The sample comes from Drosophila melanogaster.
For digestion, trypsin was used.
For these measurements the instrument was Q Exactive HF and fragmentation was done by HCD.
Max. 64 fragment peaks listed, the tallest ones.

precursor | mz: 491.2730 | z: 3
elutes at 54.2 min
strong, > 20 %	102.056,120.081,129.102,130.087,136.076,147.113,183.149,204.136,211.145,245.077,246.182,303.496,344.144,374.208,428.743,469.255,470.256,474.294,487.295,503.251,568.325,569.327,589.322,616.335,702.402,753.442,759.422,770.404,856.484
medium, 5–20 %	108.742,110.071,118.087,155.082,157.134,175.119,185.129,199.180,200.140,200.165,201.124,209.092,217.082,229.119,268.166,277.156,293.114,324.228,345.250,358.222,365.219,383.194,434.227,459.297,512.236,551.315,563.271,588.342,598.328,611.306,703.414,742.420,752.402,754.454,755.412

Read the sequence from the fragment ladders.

The precursor at m/z 491.2730, charge 3+, has a neutral mass of 1470.797 Da.

With water plus a proton (19.018) as the starting point, the y ladder from the C-terminus reads:
y1 147.113: +128.095 = K
y2 246.182: +99.069 = V
y3 345.250: +99.068 = V
y4 474.294: +129.044 = E
y5 589.322: +115.028 = D
y6 702.402: +113.080 = L/I
y7 759.422: +57.020 = G
y8 856.484: +97.062 = P
From: last y ion; to: whole peptide (MH+); difference: 615.32 = an unread stretch

Here is the b series, read from the N-terminus and starting from a proton (1.007):
b2 211.145: +210.138 = maybe L/I + P; order not shown
b3 324.228: +113.083 = L/I
b4 487.295: +163.067 = Y
b5 616.335: +129.040 = E
b7 770.404: +154.069 = maybe G + P; order not shown

Sequence with mass gaps: (210.138 Da)LYEPGLDEVVK. Mass does not tell L from I, so L stands for either.

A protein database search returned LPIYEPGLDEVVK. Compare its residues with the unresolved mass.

The gap of 210.138 is LP, calculated 210.137.
The whole peptide comes to 1470.797 Da, against 1470.797 measured.

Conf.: very high, 99%
Identified fragments:
m/z 102.06: imm E
m/z 129.10: y1-H2O
m/z 130.09: y1-NH3
m/z 136.08: imm Y
m/z 147.11: y1
m/z 155.08: int PG
m/z 183.15: a2
m/z 201.12: int LD-CO
m/z 211.15: b2
m/z 217.08: int DE-CO
m/z 229.12: int LD
m/z 245.08: int DE
m/z 246.18: y2
m/z 268.17: int PGL
m/z 277.16: int IY
m/z 293.11: int YE
m/z 324.23: b3
m/z 344.14: int DEV
m/z 345.25: y3
m/z 374.21: int PIY
m/z 383.19: int PGLD
m/z 428.74: y8++
m/z 459.30: a4
m/z 474.29: y4
m/z 487.30: b4
m/z 503.25: int PIYE
m/z 512.24: int PGLDE
m/z 588.34: a5
m/z 589.32: y5
m/z 598.33: b5-H2O
m/z 611.31: int PGLDEV
m/z 616.34: b5
m/z 702.40: y6
m/z 752.40: b7-H2O
m/z 759.42: y7
m/z 770.40: b7
m/z 856.48: y8